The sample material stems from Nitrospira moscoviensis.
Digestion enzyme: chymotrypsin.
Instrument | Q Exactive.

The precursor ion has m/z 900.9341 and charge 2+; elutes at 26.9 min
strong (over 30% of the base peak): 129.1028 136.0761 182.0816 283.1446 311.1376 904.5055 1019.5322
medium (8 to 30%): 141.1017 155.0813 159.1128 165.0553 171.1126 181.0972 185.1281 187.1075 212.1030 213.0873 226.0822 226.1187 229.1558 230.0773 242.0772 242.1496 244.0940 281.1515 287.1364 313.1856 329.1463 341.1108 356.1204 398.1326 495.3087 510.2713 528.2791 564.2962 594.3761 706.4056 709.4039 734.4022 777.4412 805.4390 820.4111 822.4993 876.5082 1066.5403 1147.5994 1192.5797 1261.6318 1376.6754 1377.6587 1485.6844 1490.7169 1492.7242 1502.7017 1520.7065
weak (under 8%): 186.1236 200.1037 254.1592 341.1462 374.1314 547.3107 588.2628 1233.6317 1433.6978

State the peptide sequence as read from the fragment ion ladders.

The precursor, m/z 900.9341 with charge state 2+, has neutral mass 1799.854 Da.

y series, read from the C-terminus, starting from water plus a proton (19.018):
y1 182.0816: +163.0638 = Y
y2 281.1515: +99.0699 = V
y? 1490.7169: +1209.5654 = an open gap
From the end of the y ladder to the whole peptide (MH+): 310.14 = perhaps F + Y (order unknown)

b ladder from the N-terminus, baseline proton = 1.007:
b2 311.1376: +310.1303 = perhaps F + Y (order unknown)
b4 564.2962: +253.1586 = perhaps P + R (order unknown)
b6 734.4022: +170.1060 = perhaps A + V, or G + L/I (order unknown)
b7 805.4390: +71.0368 = A
b8 904.5055: +99.0665 = V
b9 1019.5322: +115.0267 = D
b10 1147.5994: +128.0672 = Q
b11 1261.6318: +114.0324 = N
b12 1376.6754: +115.0436 = D
b13 1433.6978: +57.0224 = G
Between the last b ion and the whole peptide (MH+ - H2O): 349.15 = perhaps W + Y (order unknown)

From b 1433.6978, y 281.1515 and the neutral mass: 87.02 = S

These singly charged ions give only part of the sequence: [gap 310.1303][gap 253.1586][gap 170.1060]AVDQNDGSVY.

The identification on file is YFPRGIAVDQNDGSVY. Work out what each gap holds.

310.1303: YF, 310.132 by calculation
253.1586: PR, 253.154 by calculation
170.1060: GI, 170.106 by calculation
The peptide's calculated mass is 1799.848 Da.

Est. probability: 99%
Fragment matches:
  136.0761 Y immonium
  283.1446 a2
  1019.5322 b9
  904.5055 b8
  182.0816 y1
  311.1376 b2
  805.4390 b7
  876.5082 a8
  281.1515 y2
  706.4056 a6
  244.0940 internal DQ
  1502.7017 b14-H2O
  171.1126 internal GI
  159.1128 internal SV-CO
  594.3761 internal PRGIAV
  1147.5994 b10
  734.4022 b6
  230.0773 internal ND
  1490.7169 y14
  1376.6754 b12
  242.1496 internal GIA
  1520.7065 b14
  187.1075 internal SV
  777.4412 a7
  510.2713 b9(2+)
  185.1281 internal IA
  495.3087 internal PRGIA
  1492.7242 a14
  564.2962 b4
  1261.6318 b11
  1433.6978 b13
  374.1314 internal NDGS